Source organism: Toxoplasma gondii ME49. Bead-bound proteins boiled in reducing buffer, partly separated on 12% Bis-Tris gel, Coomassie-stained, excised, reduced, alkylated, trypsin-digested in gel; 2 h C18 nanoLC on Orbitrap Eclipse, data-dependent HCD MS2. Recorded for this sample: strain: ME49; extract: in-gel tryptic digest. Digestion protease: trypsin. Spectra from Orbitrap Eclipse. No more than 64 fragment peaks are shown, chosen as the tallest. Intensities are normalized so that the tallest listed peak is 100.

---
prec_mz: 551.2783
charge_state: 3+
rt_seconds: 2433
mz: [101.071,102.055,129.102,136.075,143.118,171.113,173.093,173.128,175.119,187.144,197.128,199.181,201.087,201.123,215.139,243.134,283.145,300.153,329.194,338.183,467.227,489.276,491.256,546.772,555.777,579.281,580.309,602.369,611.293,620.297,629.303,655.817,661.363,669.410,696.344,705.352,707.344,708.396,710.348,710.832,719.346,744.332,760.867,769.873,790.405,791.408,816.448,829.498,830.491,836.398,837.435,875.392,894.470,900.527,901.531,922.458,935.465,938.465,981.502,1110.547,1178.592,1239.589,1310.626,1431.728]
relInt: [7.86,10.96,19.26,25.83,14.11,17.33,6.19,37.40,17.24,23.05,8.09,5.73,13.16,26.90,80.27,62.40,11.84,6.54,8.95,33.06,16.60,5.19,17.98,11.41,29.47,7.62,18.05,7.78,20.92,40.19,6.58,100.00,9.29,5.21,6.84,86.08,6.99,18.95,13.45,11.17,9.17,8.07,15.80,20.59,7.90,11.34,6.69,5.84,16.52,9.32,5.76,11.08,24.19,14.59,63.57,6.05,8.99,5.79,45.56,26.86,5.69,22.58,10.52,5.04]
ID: LEVAEESGEKIEYR (confidence 99%)
Mods: none
Calculated mass: 1650.8101 Da
Precursor error: +1.8 ppm
Cleavages seen: 11 of 13
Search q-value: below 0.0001
Protein: rRNA 2'-O-methyltransferase fibrillarin (TGME49_311430, A0A125YVR6)
Protein positions: 106-119
Stretches of unproven order: G8-K10
Explained peaks: 102.06 = Imm-E, 136.08 = Imm-Y, 143.12 = internal VA-CO, 171.11 = internal VA, 173.09 = internal AE-CO, 175.12 = y1, 201.09 = internal AE, 215.14 = a2, 243.13 = b2, 300.15 = internal EVA, 338.18 = y2, 467.23 = y3, 491.26 = y8(2+), 546.77 = y9-H2O(2+), 555.78 = y9(2+), 580.31 = y4, 611.29 = y10-H2O(2+), 620.30 = y10(2+), 655.82 = y11(2+), 696.34 = y12-H2O(2+), 705.35 = y12(2+), 760.87 = y13-H2O(2+), 769.87 = y13(2+), 894.47 = y7, 981.50 = y8, 1110.55 = y9, 1239.59 = y10, 1310.63 = y11